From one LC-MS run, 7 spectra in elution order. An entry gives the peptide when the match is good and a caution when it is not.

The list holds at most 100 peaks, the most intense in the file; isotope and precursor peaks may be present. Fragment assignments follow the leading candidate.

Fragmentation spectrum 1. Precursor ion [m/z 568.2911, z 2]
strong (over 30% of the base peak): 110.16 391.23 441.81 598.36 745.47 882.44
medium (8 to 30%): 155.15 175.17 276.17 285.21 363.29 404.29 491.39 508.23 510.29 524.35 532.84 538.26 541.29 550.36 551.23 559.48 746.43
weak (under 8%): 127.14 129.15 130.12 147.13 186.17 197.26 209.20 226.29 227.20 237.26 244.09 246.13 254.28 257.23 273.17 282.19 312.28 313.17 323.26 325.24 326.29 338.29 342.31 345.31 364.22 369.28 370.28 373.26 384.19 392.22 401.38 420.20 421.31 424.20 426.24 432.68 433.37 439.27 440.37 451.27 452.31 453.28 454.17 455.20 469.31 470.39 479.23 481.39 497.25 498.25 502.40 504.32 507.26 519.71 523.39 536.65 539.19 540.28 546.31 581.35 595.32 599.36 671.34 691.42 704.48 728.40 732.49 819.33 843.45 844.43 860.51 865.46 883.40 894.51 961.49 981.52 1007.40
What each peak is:
mz,ion
441.81,y7 2+
745.47,y6
598.36,y5
110.16,imm(H)
391.23,b4
882.44,y7
155.15,b2
559.48,p-H2O 2+
524.35,y4-NH3
363.29,a4
175.17,y1
538.26,b5
541.29,y4
404.29,y3
491.39,y8 2+
510.29,a5
276.17,y2
746.43,y6 13C
595.32,b6
599.36,y5 13C
254.28,b3
860.51,b8
883.40,y7 13C
127.14,a2
728.40,y6-NH3
392.22,b4 13C
226.29,a3
981.52,y8
539.19,b5 13C
961.49,b9
865.46,y7-NH3
843.45,b8-NH3
581.35,y5-NH3
Peptide call: (+26.02)-AGVHFGHQTR, probability 85%

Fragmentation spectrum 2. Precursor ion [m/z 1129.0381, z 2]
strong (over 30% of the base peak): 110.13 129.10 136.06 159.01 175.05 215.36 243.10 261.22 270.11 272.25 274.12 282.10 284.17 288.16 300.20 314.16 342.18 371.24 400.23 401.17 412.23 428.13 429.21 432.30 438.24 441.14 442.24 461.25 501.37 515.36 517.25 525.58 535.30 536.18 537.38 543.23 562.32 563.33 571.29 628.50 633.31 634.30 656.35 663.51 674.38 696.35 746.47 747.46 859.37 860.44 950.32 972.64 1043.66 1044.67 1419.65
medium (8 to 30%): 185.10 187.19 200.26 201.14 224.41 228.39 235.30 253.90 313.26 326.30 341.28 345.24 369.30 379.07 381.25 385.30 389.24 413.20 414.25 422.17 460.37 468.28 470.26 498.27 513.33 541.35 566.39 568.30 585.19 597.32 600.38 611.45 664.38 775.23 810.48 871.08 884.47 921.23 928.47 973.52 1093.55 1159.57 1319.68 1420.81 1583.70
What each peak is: no assignments
Peptide call: not identified

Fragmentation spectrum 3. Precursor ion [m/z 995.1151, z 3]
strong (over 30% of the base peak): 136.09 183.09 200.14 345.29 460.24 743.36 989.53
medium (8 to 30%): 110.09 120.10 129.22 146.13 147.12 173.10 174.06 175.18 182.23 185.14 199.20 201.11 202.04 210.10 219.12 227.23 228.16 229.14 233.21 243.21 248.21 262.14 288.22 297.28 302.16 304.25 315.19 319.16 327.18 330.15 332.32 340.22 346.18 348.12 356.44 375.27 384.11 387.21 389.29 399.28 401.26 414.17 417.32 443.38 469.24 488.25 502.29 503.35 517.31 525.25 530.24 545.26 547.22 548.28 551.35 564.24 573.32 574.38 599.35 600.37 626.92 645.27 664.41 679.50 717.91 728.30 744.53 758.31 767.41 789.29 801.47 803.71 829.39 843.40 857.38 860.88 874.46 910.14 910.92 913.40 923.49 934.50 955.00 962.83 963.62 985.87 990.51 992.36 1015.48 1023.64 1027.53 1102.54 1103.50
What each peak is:
mz,ion
345.29,y3
743.36,y7
136.09,imm(Y)
460.24,y4
989.53,y9
1102.54,y10
573.32,y5
147.12,y1
874.46,y8
327.18,y3-H2O
248.21,y2
1103.50,y10 13C
990.51,y9 13C
913.40,y16 2+
744.53,y7 13C
Peptide call: AGDGNYGYNAATEEYGNMIDMGILDPTK picked at isotope +3, probability 60% or AGDGN(+0.98)YGYNAATEEYGNMIDMGILDPTK picked at isotope +2, probability 15% or AGDGNYGYN(+0.98)AATEEYGNMIDMGILDPTK picked at isotope +2, probability 10%
The 1 Da shift has two readings: isotope or deamidation.

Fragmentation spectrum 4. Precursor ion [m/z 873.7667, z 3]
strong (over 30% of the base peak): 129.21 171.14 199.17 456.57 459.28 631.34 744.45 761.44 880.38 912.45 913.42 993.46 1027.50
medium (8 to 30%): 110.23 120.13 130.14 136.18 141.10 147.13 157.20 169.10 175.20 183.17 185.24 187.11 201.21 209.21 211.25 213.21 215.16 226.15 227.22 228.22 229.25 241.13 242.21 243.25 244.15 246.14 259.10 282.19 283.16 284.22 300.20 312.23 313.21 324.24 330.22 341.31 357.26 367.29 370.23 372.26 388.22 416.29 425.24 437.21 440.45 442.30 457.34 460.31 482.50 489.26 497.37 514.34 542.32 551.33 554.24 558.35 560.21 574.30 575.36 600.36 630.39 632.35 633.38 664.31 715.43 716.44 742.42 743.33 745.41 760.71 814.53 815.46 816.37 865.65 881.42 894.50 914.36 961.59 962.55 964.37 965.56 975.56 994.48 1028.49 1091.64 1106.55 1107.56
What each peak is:
mz,ion
912.45,y10
913.42,y10 13C
631.34,y7
459.28,y5
993.46,b9
880.38,b8
744.45,y8
1027.50,y11
632.35,y7 13C
994.48,b9 13C
881.42,b8 13C
664.31,b6
460.31,y5 13C
1028.49,y11 13C
175.20,y1
745.41,y8 13C
815.46,y9
497.37,b9 2+
551.33,b5
574.30,y6
437.21,b4
1106.55,b10
Peptide call: AHDINLTDLLEEEVDPALGN(+0.98)GGLGR, probability 98%

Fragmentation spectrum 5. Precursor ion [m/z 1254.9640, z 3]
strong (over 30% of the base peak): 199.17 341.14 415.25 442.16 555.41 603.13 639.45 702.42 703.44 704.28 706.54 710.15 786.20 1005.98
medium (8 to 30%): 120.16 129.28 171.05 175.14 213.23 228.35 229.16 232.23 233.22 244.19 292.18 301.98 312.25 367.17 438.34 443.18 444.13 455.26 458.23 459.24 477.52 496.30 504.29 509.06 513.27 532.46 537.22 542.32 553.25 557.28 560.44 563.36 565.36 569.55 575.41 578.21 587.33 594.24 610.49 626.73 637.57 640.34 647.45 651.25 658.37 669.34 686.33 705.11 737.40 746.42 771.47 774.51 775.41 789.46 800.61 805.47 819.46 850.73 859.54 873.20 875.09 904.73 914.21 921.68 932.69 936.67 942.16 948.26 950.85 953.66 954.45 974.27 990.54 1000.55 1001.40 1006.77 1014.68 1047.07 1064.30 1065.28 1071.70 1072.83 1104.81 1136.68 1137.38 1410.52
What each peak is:
mz,ion
703.44,y7
702.42,b6
442.16,b4
1005.98,b18-H2O 2+
199.17,b2
555.41,b5
704.28,y7 13C
771.47,b7-H2O
789.46,b7
504.29,b9 2+
953.66,y9
477.52,y9 2+
120.16,imm(F)
990.54,b9-NH3
1136.68,b10
Peptide call: TPDKLFSFAETAEENGYQVIIAGAGGAAHLPGM(+15.99)IAAK picked at isotope +1, probability 75% or TPDKLFSFAETAEEN(+0.98)GYQVIIAGAGGAAHLPGM(+15.99)IAAK, probability 5%
The 1 Da shift has two readings: isotope or deamidation.

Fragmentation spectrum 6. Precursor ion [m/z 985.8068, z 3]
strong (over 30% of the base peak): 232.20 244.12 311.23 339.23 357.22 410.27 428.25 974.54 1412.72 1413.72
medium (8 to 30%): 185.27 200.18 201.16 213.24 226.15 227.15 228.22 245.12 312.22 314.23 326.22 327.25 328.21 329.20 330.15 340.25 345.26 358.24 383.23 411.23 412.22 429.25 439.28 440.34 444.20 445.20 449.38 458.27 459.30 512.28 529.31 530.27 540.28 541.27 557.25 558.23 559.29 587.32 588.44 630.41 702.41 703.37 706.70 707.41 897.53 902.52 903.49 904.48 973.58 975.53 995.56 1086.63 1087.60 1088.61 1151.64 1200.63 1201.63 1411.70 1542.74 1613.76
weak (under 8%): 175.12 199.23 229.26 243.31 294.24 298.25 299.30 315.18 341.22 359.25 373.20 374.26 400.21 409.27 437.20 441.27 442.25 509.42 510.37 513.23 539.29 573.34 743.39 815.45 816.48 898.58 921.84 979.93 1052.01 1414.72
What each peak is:
mz,ion
1413.72,y27 2+
232.20,y2
897.53,y10
449.38,y10 2+
630.41,y7 or b7
345.26,y3
995.56,y11-NH3
898.58,y10 13C
175.12,y1
Peptide call: GALEAMGLDLEELIDEENDPGLGNGGLGR picked at isotope +1, probability 85%

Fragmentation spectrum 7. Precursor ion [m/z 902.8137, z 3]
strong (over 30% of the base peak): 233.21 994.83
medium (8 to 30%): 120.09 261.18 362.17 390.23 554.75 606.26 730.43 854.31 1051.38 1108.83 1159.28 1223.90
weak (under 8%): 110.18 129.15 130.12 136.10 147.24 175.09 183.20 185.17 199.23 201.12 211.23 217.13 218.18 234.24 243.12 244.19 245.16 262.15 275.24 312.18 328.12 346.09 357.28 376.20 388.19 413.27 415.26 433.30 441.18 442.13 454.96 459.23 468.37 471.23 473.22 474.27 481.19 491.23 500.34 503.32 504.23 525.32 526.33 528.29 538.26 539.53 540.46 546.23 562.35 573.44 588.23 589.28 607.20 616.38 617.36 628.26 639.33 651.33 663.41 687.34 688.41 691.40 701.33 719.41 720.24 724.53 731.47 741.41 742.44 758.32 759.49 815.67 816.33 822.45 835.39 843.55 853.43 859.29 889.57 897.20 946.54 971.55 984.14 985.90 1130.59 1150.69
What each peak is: no assignments
Peptide call: no peptide assigned

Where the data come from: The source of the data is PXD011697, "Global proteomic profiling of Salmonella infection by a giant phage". Experimental condition: organism: Salmonella enterica serovar Typhimurium; material: cells; medium: M9CA medium with glucose. Digestion protease: trypsin. Analysis was carried out on Orbitrap Fusion Lumos. Fragment tolerance: 0.5 m/z.